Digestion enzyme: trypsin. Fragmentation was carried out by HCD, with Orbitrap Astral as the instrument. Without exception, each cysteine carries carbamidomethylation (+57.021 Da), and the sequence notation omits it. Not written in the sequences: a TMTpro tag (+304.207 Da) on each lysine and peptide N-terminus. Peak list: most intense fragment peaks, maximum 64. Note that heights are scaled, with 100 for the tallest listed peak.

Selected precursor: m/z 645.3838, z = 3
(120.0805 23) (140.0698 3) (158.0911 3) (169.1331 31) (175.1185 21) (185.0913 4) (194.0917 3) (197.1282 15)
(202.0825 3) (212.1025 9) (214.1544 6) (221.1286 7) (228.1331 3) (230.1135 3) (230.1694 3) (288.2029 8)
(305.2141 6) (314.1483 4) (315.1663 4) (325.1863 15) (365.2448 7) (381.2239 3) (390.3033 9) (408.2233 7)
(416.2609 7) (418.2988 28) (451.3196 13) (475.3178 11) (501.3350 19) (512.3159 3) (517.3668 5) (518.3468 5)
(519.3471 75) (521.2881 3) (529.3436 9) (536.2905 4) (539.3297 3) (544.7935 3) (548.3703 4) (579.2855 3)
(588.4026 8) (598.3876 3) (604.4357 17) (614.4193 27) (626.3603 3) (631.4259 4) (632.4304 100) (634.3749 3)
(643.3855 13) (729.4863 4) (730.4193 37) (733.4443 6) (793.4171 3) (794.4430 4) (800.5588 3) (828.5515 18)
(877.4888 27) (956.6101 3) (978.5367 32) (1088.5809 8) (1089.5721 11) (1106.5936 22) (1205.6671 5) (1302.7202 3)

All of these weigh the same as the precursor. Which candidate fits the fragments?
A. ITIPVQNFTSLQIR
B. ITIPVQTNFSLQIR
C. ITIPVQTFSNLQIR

C

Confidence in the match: very high, 99%
Fragment matches:
  175.1185 y1
  288.2029 y2
  416.2609 y3
  529.3436 y4
  643.3855 y5
  730.4193 y6
  877.4888 y7
  978.5367 y8
  1106.5936 y9
  1205.6671 y10
  1302.7202 y11
  418.2988 b1
  519.3471 b2
  632.4304 b3
  729.4863 b4
  828.5515 b5
  956.6101 b6
  158.0911 y1-NH3
  512.3159 y4-NH3
  626.3603 y5-NH3
  1088.5809 y9-H2O
  1089.5721 y9-NH3
  544.7935 y9-H2O²⁺
  501.3350 b2-H2O
  614.4193 b3-H2O
  390.3033 a1
  604.4357 a3
  800.5588 a5
  169.1331 int. PV-CO
  197.1282 int. PV
  202.0825 int. SN
  212.1025 int. QT-H2O
  228.1331 int. VQ
  230.1135 int. QT
  315.1663 int. SNL
  325.1863 int. PVQ
  120.0805 imm. F
  305.2141 intact tag